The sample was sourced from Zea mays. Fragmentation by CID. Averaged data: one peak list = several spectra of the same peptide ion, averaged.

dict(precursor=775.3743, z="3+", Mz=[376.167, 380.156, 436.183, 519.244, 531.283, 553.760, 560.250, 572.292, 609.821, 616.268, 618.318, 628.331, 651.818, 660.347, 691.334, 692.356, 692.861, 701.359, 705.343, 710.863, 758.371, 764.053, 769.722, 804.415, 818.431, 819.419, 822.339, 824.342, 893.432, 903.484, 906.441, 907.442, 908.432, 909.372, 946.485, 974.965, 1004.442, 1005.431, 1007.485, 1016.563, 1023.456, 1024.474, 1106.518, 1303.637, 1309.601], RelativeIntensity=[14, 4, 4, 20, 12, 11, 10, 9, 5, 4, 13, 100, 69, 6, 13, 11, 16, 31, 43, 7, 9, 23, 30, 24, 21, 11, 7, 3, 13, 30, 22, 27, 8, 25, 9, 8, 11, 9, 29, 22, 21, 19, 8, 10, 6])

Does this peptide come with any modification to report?
Yes, specifically carbamidomethylation on C12.

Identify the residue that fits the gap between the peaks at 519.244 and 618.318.
The peaks are 99.074 apart, matching valine (V) with residue mass 99.068.

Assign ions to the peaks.
376.167 [b3] | 519.244 [y4] | 553.760 [y9++] | 618.318 [y5] | 651.818 [y11++] | 705.343 [y6] | 818.431 [y7] | 822.339 [b7] | 893.432 [y16++] | 909.372 [b8] | 946.485 [y8] | 974.965 [y17++] | 1004.442 [b9-H2O] | 1005.431 [b9-H2O 13C] | 1106.518 [y9]

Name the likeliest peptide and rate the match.
MLMYPDASIPVC[Carbamidomethyl]QLSVQTDR
Reliability: 99%
Could also be: none found

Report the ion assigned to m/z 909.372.
The ion b8 accounts for m/z 909.372: the first 8 residues (MLMYPDAS), charge 1+.

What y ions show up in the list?
y4, y5, y6, y7, y8, y9, y11, y16 and y17.

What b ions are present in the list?
b3, b7 and b8.